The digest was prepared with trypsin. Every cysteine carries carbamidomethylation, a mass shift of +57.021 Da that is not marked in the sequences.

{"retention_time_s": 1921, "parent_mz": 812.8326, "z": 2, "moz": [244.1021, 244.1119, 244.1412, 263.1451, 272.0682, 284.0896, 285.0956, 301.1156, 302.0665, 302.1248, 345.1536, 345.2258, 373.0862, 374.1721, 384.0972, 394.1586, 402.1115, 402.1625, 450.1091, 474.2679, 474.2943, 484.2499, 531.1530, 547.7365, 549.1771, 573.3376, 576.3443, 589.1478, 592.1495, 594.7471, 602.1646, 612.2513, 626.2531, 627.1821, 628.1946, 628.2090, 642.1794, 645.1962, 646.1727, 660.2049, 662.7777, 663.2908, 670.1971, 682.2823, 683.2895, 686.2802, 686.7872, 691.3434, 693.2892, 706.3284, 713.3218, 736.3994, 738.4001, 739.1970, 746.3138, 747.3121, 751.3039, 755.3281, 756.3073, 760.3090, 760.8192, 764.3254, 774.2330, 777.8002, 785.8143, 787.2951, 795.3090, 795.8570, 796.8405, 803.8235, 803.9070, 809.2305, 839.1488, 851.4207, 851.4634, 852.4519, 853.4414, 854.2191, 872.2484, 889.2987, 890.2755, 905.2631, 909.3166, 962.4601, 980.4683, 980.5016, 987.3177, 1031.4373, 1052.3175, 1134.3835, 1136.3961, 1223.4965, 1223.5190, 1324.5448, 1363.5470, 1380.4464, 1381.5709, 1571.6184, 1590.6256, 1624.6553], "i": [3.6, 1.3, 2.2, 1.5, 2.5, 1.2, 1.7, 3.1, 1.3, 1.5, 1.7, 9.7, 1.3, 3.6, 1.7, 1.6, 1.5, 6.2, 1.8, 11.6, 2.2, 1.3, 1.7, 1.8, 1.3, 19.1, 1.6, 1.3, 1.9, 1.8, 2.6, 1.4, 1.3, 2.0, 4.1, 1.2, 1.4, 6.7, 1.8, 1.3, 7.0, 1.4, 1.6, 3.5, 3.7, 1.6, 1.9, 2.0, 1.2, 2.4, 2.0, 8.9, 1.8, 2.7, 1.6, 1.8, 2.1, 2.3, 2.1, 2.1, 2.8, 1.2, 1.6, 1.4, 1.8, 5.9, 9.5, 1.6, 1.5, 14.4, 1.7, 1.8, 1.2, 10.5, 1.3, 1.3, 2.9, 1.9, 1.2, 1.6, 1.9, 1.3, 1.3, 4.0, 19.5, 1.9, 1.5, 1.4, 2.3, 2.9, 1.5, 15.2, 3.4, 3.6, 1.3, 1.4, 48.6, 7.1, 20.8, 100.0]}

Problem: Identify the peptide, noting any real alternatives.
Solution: DQGTY[+79.9663]EDYVEGLR
Estimated confidence: 0.99
Other contenders: none found

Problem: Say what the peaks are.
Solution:
mz,ion
1624.6553,p
1381.5709,y11
980.4683,y8
573.3376,y5
1223.4965,y9
803.8235,p-H2O++
474.2679,y4
851.4207,y7
345.2258,y3
736.3994,y6
662.7777,y10++
645.1962,b5
402.1625,b4
962.4601,y8-H2O
1324.5448,y10
682.2823,y11-H2O++
301.1156,b3
1134.3835,b9-NH3
1052.3175,b8
755.3281,y12++
627.1821,b5-H2O
531.1530,internal GTY[+79.9663]E
746.3138,y12-H2O++
774.2330,b6
612.2513,y9++
1363.5470,y11-H2O
284.0896,b3-NH3
872.2484,b7-NH3